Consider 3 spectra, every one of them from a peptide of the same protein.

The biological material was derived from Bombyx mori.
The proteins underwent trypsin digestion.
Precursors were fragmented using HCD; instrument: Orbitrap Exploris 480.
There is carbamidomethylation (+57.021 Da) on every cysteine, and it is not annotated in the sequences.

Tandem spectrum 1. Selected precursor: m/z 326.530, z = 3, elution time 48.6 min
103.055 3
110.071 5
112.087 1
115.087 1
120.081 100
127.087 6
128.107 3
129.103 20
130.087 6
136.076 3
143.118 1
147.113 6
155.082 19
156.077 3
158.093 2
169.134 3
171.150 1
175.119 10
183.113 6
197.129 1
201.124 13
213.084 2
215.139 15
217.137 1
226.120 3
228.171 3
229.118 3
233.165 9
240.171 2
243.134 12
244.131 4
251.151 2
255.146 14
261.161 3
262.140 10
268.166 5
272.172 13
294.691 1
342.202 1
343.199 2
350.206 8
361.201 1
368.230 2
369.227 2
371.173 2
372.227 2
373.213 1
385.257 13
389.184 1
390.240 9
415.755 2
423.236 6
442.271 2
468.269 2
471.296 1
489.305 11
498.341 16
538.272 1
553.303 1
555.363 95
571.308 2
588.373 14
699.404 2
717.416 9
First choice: FLEVVKDK, probability 90%
Fragment assignments:
- y1 +K, 147.11
- y2 +D, 262.14
- y3 +K, 390.24
- y4 +V, 489.31
- y5 +V, 588.37
- y5++, 294.69
- y6 +E, 717.42
- y7++ +L, 415.76
- b2 +FL, 261.16
- y1-H2O, 129.10
- y1-NH3, 130.09
- y2-H2O, 244.13
- y3-H2O, 372.23
- y3-NH3, 373.21
- y4-H2O, 471.30
- b6-NH3, 699.40
- b6-NH3++, 350.21
- a2, 233.17
- internal-LEV, 342.20
- internal-VKD, 343.20
- internal-VVKD, 442.27
- imm. F, 120.08

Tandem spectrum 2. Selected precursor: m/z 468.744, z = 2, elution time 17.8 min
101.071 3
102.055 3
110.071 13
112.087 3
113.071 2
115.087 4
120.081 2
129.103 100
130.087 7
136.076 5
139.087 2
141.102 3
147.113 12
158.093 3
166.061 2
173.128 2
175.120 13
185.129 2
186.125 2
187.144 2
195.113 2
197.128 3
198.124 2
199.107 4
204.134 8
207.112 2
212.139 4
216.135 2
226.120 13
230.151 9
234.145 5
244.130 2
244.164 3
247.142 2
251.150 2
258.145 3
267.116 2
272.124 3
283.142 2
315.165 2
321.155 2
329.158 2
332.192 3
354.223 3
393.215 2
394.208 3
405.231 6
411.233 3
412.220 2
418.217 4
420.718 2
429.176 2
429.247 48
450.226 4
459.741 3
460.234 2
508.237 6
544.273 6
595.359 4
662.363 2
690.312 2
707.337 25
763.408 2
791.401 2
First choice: TKYDPQGK, probability 99%
Fragment assignments:
- y1 +K, 147.11
- y2 +G, 204.13
- y3 +Q, 332.19
- y4 +P, 429.25
- y5 +D, 544.27
- y6 +Y, 707.34
- y7++ +K, 418.22
- b2 +TK, 230.15
- b3 +Y, 393.22
- b4 +D, 508.24
- y1-H2O, 129.10
- y1-NH3, 130.09
- y2-H2O, 186.13
- y3-NH3, 315.17
- y4-H2O, 411.23
- y4-NH3, 412.22
- y6-NH3, 690.31
- b2-H2O, 212.14
- parent-H2O++, 459.74
- parent-NH3++, 460.23
- internal-PQG, 283.14
- imm. Q, 101.07
- imm. Y, 136.08

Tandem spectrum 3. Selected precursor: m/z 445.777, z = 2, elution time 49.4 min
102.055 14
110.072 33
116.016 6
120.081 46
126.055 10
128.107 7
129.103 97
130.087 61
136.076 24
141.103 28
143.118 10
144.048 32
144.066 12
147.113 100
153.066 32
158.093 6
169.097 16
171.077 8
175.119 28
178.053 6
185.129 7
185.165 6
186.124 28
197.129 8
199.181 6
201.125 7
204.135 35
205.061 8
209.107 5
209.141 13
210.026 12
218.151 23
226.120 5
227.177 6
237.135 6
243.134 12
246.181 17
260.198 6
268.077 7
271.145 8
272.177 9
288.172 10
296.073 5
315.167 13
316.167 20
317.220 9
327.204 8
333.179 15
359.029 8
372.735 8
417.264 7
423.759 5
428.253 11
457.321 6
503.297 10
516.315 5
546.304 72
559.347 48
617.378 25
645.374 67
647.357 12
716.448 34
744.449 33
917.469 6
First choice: RFLEVVK, probability 90%
Fragment assignments:
- y1 +K, 147.11
- y2 +V, 246.18
- b3 +RFL, 417.26
- b4 +E, 546.30
- b5 +V, 645.37
- b6 +V, 744.45
- y1-H2O, 129.10
- y1-NH3, 130.09
- a5, 617.38
- a6, 716.45
- imm. E, 102.06
- imm. F, 120.08

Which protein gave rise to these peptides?
Chemosensory protein 7 (CSP11, Q3LB95).

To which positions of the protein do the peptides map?
RFLEVVK (85-91), FLEVVKDK (86-93), TKYDPQGK (103-110).

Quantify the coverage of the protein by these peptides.
14% coverage, from 17 of 122 residues.